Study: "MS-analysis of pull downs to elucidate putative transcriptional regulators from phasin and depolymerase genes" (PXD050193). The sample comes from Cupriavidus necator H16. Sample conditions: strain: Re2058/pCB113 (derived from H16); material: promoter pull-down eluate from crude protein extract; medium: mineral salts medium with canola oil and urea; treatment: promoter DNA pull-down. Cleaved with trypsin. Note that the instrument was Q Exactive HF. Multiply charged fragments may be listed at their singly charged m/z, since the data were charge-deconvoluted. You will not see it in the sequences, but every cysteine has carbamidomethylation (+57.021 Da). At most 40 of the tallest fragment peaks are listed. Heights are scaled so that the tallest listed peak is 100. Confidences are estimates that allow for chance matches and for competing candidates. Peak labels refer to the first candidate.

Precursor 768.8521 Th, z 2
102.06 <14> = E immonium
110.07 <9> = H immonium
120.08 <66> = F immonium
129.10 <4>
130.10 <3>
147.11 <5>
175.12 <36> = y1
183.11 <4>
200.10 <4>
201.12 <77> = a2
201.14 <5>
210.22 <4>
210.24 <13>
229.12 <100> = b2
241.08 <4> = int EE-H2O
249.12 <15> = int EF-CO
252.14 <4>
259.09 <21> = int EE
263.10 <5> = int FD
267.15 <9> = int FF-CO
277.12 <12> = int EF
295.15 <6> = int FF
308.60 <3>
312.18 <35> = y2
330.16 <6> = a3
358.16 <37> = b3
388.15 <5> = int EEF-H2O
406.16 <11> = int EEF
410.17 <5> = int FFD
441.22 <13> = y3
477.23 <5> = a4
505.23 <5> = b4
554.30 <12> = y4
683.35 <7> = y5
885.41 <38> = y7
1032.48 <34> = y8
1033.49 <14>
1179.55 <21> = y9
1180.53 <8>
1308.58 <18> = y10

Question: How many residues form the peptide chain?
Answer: Residue count: 12.

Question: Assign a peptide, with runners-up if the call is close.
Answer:
1. VEEFFDSEIEHR: 99%